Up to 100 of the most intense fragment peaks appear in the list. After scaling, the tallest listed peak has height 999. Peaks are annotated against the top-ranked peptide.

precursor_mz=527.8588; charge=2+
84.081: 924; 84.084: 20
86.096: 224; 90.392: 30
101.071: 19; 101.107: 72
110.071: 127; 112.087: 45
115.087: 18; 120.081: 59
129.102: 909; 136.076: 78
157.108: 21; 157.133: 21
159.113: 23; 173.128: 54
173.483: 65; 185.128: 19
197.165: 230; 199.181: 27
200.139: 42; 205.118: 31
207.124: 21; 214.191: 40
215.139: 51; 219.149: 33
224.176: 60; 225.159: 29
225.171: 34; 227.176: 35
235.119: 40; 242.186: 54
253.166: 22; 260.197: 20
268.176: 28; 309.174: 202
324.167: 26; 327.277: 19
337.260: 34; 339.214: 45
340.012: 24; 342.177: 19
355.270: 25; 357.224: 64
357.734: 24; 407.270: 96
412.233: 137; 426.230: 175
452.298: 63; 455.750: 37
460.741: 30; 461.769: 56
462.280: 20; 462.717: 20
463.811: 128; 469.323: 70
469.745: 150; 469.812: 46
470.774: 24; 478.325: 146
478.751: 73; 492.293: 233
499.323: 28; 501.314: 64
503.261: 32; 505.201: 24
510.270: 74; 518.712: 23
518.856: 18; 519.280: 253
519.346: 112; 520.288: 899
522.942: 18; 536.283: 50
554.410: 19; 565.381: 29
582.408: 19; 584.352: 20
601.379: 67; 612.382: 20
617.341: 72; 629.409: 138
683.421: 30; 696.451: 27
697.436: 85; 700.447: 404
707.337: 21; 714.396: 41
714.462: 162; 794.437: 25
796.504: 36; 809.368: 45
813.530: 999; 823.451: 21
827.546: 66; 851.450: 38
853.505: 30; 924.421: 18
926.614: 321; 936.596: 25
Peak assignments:
- y4, 501.31
- y5 +K, 629.41
- y6 +A, 700.45
- y7 +L, 813.53
- y7²⁺, 407.27
- y8 +I, 926.61
- y8²⁺, 463.81
- b2 +KI, 242.19
- b3 +L, 355.27
- b8²⁺, 469.32
- y5-NH3, 612.38
- y6-NH3, 683.42
- y7-NH3, 796.50
- b2-H2O, 224.18
- b2-NH3, 225.16
- b3-H2O, 337.26
- a1, 101.11
- a2, 214.19
- a3, 327.28
- p-H2O²⁺, 518.86
- p-NH3²⁺, 519.35
- imm. K-NH3, 84.08
- imm. L/I, 86.10
- imm. R-NH3, 112.09
Putative peptide: KILAKRINV
Probability correct: 0.99
Alternatives: none
Theoretical neutral mass: 1053.7022 Da
Error: +0.8 ppm
Share of listed intensity explained: 40%
Bonds covered: 6 of 8
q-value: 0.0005
Stretches of unproven order: R6-N8
Further peaks fit a co-eluting peptide: RLSYPPHSV (2+), giving y2 205.12, y3 342.18, b3 357.22, b4 520.29, y5 536.28, b5 617.34, b6 714.40, b7 851.45

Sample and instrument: Material from Homo sapiens was analysed. No digest: the peptides were measured without adding a protease. Recorded with HCD fragmentation (instrument: Orbitrap Fusion).